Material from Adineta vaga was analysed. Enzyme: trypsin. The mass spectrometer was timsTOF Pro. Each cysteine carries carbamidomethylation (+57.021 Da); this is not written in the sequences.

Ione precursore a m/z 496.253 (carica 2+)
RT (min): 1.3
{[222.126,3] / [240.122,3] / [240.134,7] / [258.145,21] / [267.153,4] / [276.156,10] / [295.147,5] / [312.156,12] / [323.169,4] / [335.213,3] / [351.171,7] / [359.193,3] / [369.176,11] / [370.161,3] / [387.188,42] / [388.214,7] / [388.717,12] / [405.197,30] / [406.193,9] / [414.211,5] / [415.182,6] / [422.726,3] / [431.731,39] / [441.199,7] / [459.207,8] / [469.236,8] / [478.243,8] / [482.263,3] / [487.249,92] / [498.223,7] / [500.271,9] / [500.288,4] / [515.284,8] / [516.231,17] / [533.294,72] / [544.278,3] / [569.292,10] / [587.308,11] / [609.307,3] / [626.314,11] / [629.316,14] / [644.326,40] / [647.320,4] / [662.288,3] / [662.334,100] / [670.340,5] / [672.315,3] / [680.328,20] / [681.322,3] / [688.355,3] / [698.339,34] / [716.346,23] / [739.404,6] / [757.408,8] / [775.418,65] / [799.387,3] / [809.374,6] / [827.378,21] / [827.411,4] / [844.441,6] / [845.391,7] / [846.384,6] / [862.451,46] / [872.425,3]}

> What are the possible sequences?
1. ESLEKEEK (0.99)

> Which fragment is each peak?
ion	m/z
y2	276.16
y3	405.20
y4	533.29
y4(2+)	267.15
y5	662.33
y6	775.42
y6(2+)	388.21
y7	862.45
y7(2+)	431.73
b4	459.21
b5	587.31
b6	716.35
b7	845.39
y2-H2O	258.15
y3-H2O	387.19
y4-H2O	515.28
y5-H2O	644.33
y6-H2O	757.41
y7-H2O	844.44
y7-H2O(2+)	422.73
b3-H2O	312.16
b4-H2O	441.20
b5-H2O	569.29
b6-H2O	698.34
b7-H2O	827.38
a6	688.36
parent-H2O(2+)	487.25
int(LEKE)	500.27
int(EKEE)	516.23

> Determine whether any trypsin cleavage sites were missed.
1 left uncut: after K5.